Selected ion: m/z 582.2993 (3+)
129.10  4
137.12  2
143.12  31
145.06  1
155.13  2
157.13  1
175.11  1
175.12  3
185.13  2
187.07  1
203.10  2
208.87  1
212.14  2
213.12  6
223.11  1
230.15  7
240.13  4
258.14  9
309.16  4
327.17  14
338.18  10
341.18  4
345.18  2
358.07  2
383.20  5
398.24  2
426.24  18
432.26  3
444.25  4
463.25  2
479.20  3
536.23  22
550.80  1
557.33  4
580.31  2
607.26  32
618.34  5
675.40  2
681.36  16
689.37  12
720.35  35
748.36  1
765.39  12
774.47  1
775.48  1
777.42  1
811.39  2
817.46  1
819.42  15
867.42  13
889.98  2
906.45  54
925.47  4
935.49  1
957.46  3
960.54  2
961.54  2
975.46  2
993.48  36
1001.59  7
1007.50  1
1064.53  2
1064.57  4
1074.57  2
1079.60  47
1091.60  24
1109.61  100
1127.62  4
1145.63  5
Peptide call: R(+10)ADLNQGIGEPQSPSR(+10) (prob. 75%); or none of these (prob. 25%)
Measured neutral mass: 1743.876 Da
Assigned peaks: 681.36 [y6] | 867.42 [y8] | 765.39 [b7] | 383.20 [b7²⁺] | 341.18 [y6²⁺] | 1064.53 [b10] | 580.31 [b5] | 185.13 [y1] | 935.49 [b9] | 748.36 [b7-NH3]

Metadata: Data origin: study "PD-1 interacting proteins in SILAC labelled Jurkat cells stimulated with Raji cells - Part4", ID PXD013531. The sample derives from Homo sapiens. Sample conditions: strain: Jurkat T cells with heavy-labelled Raji B cells; material: PD-1-OST affinity-purified complexes from cell lysate; extract: Strep-Tactin affinity purification. The proteins had been digested by trypsin. Analysis was carried out on Orbitrap Fusion Lumos. Fragment peaks have been charge-reduced to 1+ wherever their charge could be determined.